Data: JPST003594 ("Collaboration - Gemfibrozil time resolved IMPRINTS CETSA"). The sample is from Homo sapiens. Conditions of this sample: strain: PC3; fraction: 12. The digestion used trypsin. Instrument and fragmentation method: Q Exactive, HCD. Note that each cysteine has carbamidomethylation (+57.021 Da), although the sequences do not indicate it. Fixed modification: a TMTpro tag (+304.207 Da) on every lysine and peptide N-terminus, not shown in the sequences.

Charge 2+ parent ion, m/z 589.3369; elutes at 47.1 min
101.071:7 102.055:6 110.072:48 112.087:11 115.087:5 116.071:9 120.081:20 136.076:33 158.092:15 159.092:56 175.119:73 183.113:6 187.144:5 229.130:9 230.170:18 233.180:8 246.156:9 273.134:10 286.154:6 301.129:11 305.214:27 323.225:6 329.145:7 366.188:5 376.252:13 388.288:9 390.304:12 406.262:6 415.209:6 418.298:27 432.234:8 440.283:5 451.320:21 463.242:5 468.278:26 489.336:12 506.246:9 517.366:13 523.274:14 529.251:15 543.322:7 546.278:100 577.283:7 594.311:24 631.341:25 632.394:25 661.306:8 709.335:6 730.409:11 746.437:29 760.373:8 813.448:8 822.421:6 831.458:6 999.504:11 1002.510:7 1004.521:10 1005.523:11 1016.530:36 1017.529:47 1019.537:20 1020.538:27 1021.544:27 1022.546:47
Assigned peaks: 546.278 = y4, 175.119 = y1, 159.092 = imm. W, 746.437 = b4, 305.214 = whole tag, 418.298 = b1, 632.394 = b3, 158.092 = y1-NH3, 529.251 = y4-NH3, 517.366 = b2, 390.304 = a1, 112.087 = imm. R-NH3, 246.156 = y2, 229.130 = y2-NH3, 432.234 = y3, 760.373 = y6, 661.306 = y5, 329.145 = int. VDN, 415.209 = y3-NH3
What it could be:
1) LVDNWAR (0.99)
PTMs: only the fixed ones; Mass error: +1.4 ppm; Matched intensity: 41%; Species: Homo sapiens; Neutral mass: 1176.659 Da; Stretches of unproven order: none